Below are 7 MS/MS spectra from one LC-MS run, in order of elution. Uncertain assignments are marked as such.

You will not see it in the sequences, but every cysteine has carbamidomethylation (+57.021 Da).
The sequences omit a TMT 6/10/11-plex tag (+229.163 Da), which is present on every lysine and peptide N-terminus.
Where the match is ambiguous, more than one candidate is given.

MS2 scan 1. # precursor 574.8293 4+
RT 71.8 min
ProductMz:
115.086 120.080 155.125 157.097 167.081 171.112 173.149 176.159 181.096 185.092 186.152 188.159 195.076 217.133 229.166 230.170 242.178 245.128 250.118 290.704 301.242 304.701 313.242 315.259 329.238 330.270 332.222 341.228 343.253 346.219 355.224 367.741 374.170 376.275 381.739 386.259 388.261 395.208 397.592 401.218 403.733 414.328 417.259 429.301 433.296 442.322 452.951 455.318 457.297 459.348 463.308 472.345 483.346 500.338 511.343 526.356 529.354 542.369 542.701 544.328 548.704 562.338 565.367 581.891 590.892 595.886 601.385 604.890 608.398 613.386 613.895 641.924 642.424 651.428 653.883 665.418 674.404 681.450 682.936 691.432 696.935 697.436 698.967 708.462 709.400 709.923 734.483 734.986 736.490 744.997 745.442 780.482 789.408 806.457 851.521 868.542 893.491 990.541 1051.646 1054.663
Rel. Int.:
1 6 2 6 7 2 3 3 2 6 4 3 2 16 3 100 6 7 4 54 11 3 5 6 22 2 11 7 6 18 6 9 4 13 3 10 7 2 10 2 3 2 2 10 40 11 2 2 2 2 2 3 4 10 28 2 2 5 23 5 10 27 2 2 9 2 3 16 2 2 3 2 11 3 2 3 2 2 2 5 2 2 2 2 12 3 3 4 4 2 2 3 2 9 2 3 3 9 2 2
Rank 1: VLS(+79.97)PTAAKPSPFEGK (confidence 95%)
Ions assigned:
ion	m/z
whole tag	230.170
y2	433.296
b3-H3PO4	511.343
y3	562.338
b1	329.238
b8-H3PO4++	604.890
y1	376.275
y4	709.400
a1	301.242
b2	442.322
internal-AAK	500.338
y7	990.541
y5	806.457
F immonium	120.080
y3-H2O	544.328
internal-PFE	374.170
internal-TAAK	601.385
y6	893.491
y9++	709.923
y5++	403.733
b6-H3PO4	780.482
b5-H2O	789.408
b10-H3PO4++ M+1	697.436
y10++	745.442
a2	414.328
y8++	674.404
b10-H3PO4++	696.935
b7-H3PO4	851.521
internal-AKPS	613.386
b4-H3PO4	608.398
internal-AKP	526.356
b8++	653.883

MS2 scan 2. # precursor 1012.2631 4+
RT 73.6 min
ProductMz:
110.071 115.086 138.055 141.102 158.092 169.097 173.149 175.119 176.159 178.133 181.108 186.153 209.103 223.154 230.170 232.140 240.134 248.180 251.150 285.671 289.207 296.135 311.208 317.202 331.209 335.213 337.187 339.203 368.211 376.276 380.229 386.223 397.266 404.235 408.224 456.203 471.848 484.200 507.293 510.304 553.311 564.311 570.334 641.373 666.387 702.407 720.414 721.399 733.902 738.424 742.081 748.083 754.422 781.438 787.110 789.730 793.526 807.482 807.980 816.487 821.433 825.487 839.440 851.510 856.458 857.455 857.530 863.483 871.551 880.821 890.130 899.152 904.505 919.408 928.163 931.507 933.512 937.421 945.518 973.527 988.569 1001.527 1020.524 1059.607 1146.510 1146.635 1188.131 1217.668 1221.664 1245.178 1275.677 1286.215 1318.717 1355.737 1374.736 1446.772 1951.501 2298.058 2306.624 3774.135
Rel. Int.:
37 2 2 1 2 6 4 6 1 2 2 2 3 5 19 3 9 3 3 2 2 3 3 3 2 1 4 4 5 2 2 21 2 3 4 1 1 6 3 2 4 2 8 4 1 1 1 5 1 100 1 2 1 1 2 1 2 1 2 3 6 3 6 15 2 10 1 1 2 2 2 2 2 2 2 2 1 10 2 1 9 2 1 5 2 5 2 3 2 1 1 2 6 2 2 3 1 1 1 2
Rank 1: SS(+79.97)PQLDPLRKSPT(+79.97)M(+15.99)EQAVQTASAHLPAPAAVGR (confidence 55%); or SS(+79.97)PQLDPLRKS(+79.97)PTM(+15.99)EQAVQTASAHLPAPAAVGR (confidence 35%)
These differ only in where the modification sits.
Ions assigned, taking the likeliest candidate:
ion	m/z
y8	738.424
H immonium	110.071
b2-H3PO4	386.223
whole tag	230.170
y9	851.510
b6	937.421
y10	988.569
internal-APA	240.134
y6	570.334
b6-H3PO4	839.440
b2	484.200
y1	175.119
y14	1318.717
internal-PA	169.097
y8-NH3	721.399
internal-HL-CO	223.154
y12	1146.635
y11	1059.607
y7	641.373
internal-PQL	339.203
y6-NH3	553.311
internal-PAPAA	408.224
internal-PAPA	337.187
internal-HL	251.150
b11-H3PO4++	825.487
y13	1217.668
b1	317.202
y15	1446.772
internal-PAPAAV	507.293
y2	232.140
internal-SAH	296.135
internal-AH	209.103
b6-H2O	919.408
a1	289.207
internal-AH-CO	181.108
y3	331.209
y1-NH3	158.092
y6++	285.671
internal-PA-CO	141.102
a2	456.203

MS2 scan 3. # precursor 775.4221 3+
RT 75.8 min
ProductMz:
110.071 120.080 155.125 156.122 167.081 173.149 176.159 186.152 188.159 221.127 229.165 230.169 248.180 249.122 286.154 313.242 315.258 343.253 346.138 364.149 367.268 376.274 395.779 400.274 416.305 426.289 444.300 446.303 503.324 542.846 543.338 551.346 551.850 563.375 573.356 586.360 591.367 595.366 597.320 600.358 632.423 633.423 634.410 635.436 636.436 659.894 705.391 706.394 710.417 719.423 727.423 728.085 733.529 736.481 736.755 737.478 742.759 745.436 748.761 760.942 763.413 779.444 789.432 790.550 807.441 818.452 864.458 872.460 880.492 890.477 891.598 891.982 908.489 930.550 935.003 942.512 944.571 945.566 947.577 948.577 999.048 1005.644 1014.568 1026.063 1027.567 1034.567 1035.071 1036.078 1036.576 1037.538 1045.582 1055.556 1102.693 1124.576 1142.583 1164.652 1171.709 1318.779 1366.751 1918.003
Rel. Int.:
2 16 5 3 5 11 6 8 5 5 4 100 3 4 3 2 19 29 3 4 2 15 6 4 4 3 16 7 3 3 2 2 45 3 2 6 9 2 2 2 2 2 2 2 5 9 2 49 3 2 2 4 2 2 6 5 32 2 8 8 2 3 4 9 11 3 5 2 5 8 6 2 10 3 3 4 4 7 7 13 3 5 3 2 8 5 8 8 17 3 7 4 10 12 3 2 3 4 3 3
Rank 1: LTFDTTFS(+79.97)PNTGKK (confidence 99%)
Ions assigned:
ion	m/z
whole tag	230.169
b4	706.394
y6++	551.850
precursor-H3PO4+++	742.759
b1	343.253
a1	315.258
F immonium	120.080
b2	444.300
y1	376.274
b8-H3PO4	1124.576
b5	807.441
b6	908.489
y6	1102.693
y8-H3PO4++	659.894
b3	591.367
y3	790.550
y10-H3PO4++	760.942
b6-H2O	890.477
a7	1027.567
y4++	446.303
y3++	395.779
y4	891.598
y7-H3PO4++	586.360
internal-TF-CO	221.127
y5	1005.644
a6	880.492
y13-H3PO4++	942.512
y8-H3PO4	1318.779
internal-TF	249.122
a2	416.305
b5-H2O	789.432
b7	1055.556
internal-TFD	364.149
y6-H2O++	542.846
a3	563.375
y11-H3PO4++	818.452
y9-H3PO4++	710.417
internal-TFD-H2O	346.138
b2-H2O	426.289
b7-H2O	1037.538
y5++	503.324
y7-H3PO4	1171.709
a5	779.444
internal-PNTGK	727.423
b3-H2O	573.356
y12-H3PO4++	891.982
y2	733.529
y6-NH3++	543.338
y2++	367.268

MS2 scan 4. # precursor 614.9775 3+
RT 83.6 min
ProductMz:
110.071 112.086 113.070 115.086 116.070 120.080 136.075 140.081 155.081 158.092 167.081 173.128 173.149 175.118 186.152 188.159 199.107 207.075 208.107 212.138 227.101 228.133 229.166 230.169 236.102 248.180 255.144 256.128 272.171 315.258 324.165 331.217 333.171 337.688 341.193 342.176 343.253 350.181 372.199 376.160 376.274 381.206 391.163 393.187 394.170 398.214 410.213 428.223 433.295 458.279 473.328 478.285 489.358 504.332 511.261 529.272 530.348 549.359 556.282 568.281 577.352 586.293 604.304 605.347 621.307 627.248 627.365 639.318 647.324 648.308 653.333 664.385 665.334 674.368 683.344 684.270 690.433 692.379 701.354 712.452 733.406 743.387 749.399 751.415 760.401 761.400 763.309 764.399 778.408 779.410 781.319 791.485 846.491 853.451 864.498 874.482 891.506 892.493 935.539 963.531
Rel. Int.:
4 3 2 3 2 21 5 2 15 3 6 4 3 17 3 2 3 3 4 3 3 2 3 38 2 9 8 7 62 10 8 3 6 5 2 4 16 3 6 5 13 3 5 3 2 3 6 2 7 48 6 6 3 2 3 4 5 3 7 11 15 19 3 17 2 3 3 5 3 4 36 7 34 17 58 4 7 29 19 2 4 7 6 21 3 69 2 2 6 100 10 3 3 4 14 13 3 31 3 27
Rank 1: IDFSSIAVPGTSS(+79.97)PR (confidence 95%)
Ions assigned:
ion	m/z
b5	779.410
b5-H2O	761.400
y2	272.171
y7-H3PO4	683.344
b2	458.279
whole tag	230.169
b6	892.493
b4	692.379
b7	963.531
F immonium	120.080
a5	751.415
y6-H3PO4	586.293
y1	175.118
b3	605.347
b4-H2O	674.368
b1	343.253
a3	577.352
internal-PG	155.081
a6	864.498
b6-H2O	874.482
y7	781.319
a1	315.258
y2-NH3	255.144
internal-PGT	256.128
a4	664.385
y7++	391.163
y7-H3PO4++	342.176
y9-H3PO4	853.451
y6	684.270
y5-H3PO4	529.272
a7	935.539
y5	627.248
y1-NH3	158.092
R-NH3 immonium	112.086
y3-H3PO4	341.193
y7-H2O	763.309
y4-H3PO4	428.223

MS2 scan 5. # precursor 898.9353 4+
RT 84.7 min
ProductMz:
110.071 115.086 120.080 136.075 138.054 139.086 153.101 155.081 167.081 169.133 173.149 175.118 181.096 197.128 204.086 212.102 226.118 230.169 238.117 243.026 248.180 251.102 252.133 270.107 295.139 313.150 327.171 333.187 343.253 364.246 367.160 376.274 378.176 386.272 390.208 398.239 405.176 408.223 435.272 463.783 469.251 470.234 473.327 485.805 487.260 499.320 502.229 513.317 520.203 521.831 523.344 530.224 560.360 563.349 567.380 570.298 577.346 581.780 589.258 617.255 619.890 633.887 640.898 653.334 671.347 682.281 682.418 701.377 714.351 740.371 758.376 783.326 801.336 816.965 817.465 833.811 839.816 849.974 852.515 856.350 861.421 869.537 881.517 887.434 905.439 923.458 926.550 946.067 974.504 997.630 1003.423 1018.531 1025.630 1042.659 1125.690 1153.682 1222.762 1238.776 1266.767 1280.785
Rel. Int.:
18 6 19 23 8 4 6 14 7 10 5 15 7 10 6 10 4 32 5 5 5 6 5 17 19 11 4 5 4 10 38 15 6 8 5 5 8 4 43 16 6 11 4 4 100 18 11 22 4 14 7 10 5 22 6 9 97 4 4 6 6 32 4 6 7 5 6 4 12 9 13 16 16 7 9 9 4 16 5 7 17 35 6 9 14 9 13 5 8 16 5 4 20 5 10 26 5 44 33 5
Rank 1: RVVLGDGVQLPPGDYSTT(+79.97)PGGTLFSTT(+79.97)PGGTR (confidence 40%); or RVVLGDGVQLPPGDYSTTPGGT(+79.97)LFSTT(+79.97)PGGTR (confidence 15%); or RVVLGDGVQLPPGDYS(+79.97)TTPGGTLFSTT(+79.97)PGGTR (confidence 15%); or RVVLGDGVQLPPGDY(+79.97)STTPGGTLFSTT(+79.97)PGGTR (confidence 10%)
These differ only in where the modification sits.
Ions assigned, taking the likeliest candidate:
ion	m/z
y5	487.260
b9++	577.346
a10	1238.776
b6++	435.272
internal-PPGD	367.160
b6	869.537
b10	1266.767
b10++	633.887
whole tag	230.169
b9	1153.682
Y immonium	136.075
b8++	513.317
b8	1025.630
F immonium	120.080
internal-PGD	270.107
a8	997.630
b7++	463.783
y1	175.118
internal-PG	155.081
y9-H3PO4	905.439
y8-H3PO4	758.376
b7	926.550
internal-PGGT	313.150
y5-NH3	470.234
internal-PGG	212.102
a9	1125.690
internal-PPGDY	530.224
b14++ M+1	817.465
y6-H3PO4	570.298
b1	386.272
b14++	816.965
y7-H3PO4	671.347
y8	856.350
b11++	682.418
b3-NH3	567.380
internal-YS	251.102
internal-PPGDYS	617.255
y5-H2O	469.251
internal-PPG	252.133
y9	1003.423
b6-NH3	852.515
y4	390.208
internal-GVQL	398.239
y3	333.187
y10-H3PO4	1018.531
internal-PGDYS	520.203

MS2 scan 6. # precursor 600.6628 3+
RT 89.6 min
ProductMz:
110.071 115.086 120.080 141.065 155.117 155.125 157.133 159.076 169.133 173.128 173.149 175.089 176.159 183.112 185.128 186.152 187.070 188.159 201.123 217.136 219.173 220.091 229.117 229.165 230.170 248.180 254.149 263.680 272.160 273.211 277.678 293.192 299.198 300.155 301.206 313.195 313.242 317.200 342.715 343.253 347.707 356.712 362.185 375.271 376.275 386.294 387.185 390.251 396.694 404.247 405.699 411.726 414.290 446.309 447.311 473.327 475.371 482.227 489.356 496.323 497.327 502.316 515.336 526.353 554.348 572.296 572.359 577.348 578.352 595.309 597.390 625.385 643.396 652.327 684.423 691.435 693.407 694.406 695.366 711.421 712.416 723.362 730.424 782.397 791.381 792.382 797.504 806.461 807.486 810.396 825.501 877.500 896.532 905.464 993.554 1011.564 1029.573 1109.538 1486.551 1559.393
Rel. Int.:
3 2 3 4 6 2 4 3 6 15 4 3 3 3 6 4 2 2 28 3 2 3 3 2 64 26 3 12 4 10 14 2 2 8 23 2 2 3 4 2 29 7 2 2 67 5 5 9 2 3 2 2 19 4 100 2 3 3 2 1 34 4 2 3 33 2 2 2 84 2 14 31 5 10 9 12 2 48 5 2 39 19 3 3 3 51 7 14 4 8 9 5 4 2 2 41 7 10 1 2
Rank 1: AIT(+79.97)GASLADIMAK (confidence 99%)
Ions assigned:
ion	m/z
y2	447.311
y3	578.352
y1	376.275
whole tag	230.170
b6-H2O	792.382
b9-H3PO4	1011.564
b6-H3PO4	712.416
b3-H3PO4	497.327
b4-H3PO4	554.348
b5-H3PO4	625.385
internal-SL	201.123
b1	301.206
b2	414.290
b5	723.362
internal-SL-CO	173.128
y5	806.461
y4	691.435
b9	1109.538
b4	652.327
a1	273.211
b7-H3PO4	825.501
internal-LAD	300.155
b6	810.396
internal-LA	185.128
a5	695.366
internal-SLAD	387.185
a2	386.294
y6	877.500
b8-H3PO4	896.532
internal-ASL	272.160
internal-AS-H2O	141.065
internal-LA-CO	157.133
internal-AS	159.076
internal-ASL-H2O	254.149
internal-SL-H2O	183.112
a6	782.397
internal-DI	229.117
b7-H2O	905.464
internal-AD	187.070
b3	595.309

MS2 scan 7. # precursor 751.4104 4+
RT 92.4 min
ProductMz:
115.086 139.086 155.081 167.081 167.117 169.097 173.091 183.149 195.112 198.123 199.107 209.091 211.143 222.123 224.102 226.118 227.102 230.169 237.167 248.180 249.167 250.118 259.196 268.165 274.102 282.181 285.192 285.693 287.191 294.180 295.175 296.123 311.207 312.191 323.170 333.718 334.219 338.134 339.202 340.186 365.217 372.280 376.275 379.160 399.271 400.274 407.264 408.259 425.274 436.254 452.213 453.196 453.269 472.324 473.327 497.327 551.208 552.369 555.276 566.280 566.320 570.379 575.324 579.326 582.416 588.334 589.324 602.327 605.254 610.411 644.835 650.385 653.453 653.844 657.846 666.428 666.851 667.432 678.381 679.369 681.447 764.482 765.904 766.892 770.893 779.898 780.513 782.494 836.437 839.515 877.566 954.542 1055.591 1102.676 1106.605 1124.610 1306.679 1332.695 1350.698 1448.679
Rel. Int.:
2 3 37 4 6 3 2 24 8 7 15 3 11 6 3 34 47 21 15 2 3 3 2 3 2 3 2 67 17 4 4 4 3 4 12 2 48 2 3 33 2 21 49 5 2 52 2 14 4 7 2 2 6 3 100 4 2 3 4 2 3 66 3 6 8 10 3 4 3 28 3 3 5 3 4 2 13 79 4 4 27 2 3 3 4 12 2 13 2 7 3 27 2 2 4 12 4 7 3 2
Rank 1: GIPLATGDTS(+79.97)PEPELLPGAPLPPPK (confidence 98%)
Ions assigned:
ion	m/z
y2	473.327
y4	667.432
y3++	285.693
y3	570.379
b2	400.274
y1	376.275
y4++	334.219
internal-PE	227.102
internal-PG	155.081
internal-PGA	226.118
internal-PEL	340.186
b4	610.411
b5	681.447
b8	954.542
internal-IP-CO	183.149
a2	372.280
whole tag	230.169
b1	287.191
internal-PE-CO	199.107
y2++	237.167
b6	782.494
internal-PGAP	323.170
b10-H3PO4	1124.610
internal-IP	211.143
internal-PP	195.112
a4	582.416
b7	839.515
internal-PGAPL	436.254
internal-PP-CO	167.117
internal-PELL	453.269
a5	653.453
b3	497.327
internal-PLATGD	555.276
internal-PEPELL	679.369
internal-LPG	268.165
internal-PLA	282.181
internal-LPGA	339.202
internal-AP	169.097
b12-H3PO4	1350.698
y6	877.566
y3-H2O	552.369
internal-PE-H2O	209.091
internal-TGD	274.102
y9	1102.676
internal-PEPE	453.196
y5	780.513
b12	1448.679
b6-H2O	764.482
a1	259.196
internal-AT	173.091
internal-PEPEL	566.280
b9	1055.591

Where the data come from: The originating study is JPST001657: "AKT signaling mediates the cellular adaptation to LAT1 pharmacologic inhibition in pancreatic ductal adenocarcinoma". Sample species: Homo sapiens. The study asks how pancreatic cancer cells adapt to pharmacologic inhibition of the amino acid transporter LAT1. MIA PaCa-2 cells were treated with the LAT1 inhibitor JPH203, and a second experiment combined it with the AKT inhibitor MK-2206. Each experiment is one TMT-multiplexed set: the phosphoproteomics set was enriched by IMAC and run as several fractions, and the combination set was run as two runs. Proteins were cut into peptides with trypsin. Spectra from Q Exactive.